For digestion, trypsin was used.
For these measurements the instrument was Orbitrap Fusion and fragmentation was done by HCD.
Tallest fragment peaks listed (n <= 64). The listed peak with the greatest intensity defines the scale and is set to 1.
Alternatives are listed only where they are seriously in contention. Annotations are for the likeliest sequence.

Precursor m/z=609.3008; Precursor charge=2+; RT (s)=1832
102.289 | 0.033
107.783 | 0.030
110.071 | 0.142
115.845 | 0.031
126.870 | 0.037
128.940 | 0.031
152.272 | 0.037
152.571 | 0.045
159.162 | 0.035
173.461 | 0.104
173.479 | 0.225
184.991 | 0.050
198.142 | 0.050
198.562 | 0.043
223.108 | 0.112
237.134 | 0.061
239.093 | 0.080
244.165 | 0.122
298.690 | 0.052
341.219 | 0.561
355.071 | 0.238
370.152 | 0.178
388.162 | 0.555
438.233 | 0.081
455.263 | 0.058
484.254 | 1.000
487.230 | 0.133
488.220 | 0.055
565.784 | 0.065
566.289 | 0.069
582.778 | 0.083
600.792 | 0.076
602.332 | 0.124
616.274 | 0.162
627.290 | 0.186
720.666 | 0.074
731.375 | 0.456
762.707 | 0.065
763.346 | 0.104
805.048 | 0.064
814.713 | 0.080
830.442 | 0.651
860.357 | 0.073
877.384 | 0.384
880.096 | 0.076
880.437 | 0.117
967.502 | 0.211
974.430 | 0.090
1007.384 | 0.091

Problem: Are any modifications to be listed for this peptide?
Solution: No, nothing to report.

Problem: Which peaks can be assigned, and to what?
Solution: 244.17 y2; 341.22 y3; 455.26 y4; 602.33 y5; 731.38 y6; 830.44 y7; 967.50 y8; 484.25 y8++; 565.78 y9++; 388.16 b3; 487.23 b4; 616.27 b5; 763.35 b6; 877.38 b7; 974.43 b8; 438.23 y4-NH3; 370.15 b3-H2O; 860.36 b7-NH3; 223.11 a2; 600.79 precursor-NH3++; 237.13 internal HV; 110.07 Imm-H; 566.29 y9++ iso1

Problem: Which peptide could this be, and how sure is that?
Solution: SYHVEFNPPK (confidence 99%)

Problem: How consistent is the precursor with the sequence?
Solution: Since the calculated m/z is 609.3011, the error works out to -0.5 ppm.

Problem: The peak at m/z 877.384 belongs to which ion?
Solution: The ion b7 accounts for m/z 877.384: the first 7 residues (SYHVEFN), charge 1+.